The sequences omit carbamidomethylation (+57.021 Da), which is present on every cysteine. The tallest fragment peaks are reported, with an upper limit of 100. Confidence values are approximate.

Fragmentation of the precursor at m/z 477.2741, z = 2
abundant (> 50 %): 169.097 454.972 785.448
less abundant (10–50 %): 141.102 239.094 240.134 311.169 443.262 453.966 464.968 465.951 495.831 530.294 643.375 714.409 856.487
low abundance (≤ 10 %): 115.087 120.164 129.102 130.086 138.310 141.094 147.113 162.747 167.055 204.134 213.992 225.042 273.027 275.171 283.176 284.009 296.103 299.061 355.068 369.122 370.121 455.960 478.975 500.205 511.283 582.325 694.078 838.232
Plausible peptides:
1. PAAALSPAAGK (99%)
Precursor error: -0.6 ppm; Bonds covered: 9 of 10; Protein: Adenosylhomocysteinase 3 (AHCYL2, Q96HN2); Residues: 69-79; Protein's organism: Homo sapiens
Fragment annotation: y9+ 785.448 | b2+ 169.097 | y10+ 856.487 | a2+ 141.102 | y5+ 443.262 | y6+ 530.294 | b3+ 240.134 | y7+ 643.375 | y8+ 714.409 | b4+ 311.169 | y3+ 275.171 | a4+ 283.176 | y2+ 204.134 | b6+ 511.283 | y1+ 147.113 | y1-NH3+ 130.086 | y1-H2O+ 129.102

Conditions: Species sampled: Homo sapiens. Fragmentation method: HCD.